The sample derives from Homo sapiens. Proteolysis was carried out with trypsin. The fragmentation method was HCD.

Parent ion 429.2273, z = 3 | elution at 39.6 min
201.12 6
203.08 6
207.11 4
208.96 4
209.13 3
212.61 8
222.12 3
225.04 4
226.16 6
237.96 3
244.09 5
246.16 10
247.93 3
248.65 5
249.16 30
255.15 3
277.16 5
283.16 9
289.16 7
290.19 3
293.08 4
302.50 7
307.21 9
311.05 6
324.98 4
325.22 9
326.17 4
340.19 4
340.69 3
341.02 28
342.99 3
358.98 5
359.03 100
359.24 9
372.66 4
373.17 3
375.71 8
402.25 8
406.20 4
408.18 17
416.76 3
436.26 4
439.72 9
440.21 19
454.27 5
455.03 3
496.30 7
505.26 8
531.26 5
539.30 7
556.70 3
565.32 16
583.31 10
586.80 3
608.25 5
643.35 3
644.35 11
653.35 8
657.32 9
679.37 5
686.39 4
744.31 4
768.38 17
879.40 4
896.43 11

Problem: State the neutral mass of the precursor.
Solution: 1284.660 Da, where the mass equals 3 times (m/z − 1.00728).

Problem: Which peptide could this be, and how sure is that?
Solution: LYLQDNHINR (near certain)

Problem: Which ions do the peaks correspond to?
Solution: 289.16 is y2 | 402.25 is y3 | 539.30 is y4 | 653.35 is y5 | 768.38 is y6 | 896.43 is y7 | 505.26 is y8^2 | 586.80 is y9^2 | 277.16 is b2 | 879.40 is y7-NH3 | 439.72 is y7-H2O^2 | 440.21 is y7-NH3^2 | 249.16 is a2

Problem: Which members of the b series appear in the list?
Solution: b2.

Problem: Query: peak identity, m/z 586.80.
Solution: The signal at m/z 586.80 corresponds to y9^2, namely the last 9 residues (YLQDNHINR), charge 2+.

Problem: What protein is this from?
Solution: Leucine-rich repeat transmembrane protein FLRT3 (FLRT3, Q9NZU0), residues 252 to 261.